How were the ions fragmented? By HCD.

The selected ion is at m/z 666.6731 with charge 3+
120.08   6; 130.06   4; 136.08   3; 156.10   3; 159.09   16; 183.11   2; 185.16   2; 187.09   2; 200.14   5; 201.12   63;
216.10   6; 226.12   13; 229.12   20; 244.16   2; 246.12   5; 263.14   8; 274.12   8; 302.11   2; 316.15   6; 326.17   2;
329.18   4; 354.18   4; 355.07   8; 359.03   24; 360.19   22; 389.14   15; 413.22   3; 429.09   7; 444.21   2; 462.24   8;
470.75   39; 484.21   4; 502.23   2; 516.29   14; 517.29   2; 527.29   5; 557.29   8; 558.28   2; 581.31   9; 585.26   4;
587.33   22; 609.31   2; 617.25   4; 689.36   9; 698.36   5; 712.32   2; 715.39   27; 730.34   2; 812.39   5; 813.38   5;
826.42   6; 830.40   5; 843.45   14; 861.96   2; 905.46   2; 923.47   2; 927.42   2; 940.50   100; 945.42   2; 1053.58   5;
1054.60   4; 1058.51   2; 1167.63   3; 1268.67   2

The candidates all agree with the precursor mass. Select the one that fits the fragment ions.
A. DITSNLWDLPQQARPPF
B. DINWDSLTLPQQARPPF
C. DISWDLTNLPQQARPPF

C; DISWDLTNLPQQARPPF. Matched b and y ions per candidate: 14 for A, 13 for B and 19 for C.

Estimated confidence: 99%
What each peak is: 263.14 y2; 360.19 y3; 516.29 y4; 587.33 y5; 715.39 y6; 843.45 y7; 940.50 y8; 470.75 y8^2; 1053.58 y9; 527.29 y9^2; 1167.63 y10; 1268.67 y11; 229.12 b2; 316.15 b3; 502.23 b4; 617.25 b5; 730.34 b6; 945.42 b8; 1058.51 b9; 698.36 y6-NH3; 826.42 y7-NH3; 923.47 y8-NH3; 462.24 y8-NH3^2; 484.21 b4-H2O; 712.32 b6-H2O; 813.38 b7-H2O; 927.42 b8-H2O; 201.12 a2; 216.10 int(TN); 226.12 int(PQ); 246.12 int(SW-CO); 274.12 int(SW); 302.11 int(WD); 329.18 int(LTN); 354.18 int(PQQ); 389.14 int(SWD); 444.21 int(DLTN); 120.08 imm F; 159.09 imm W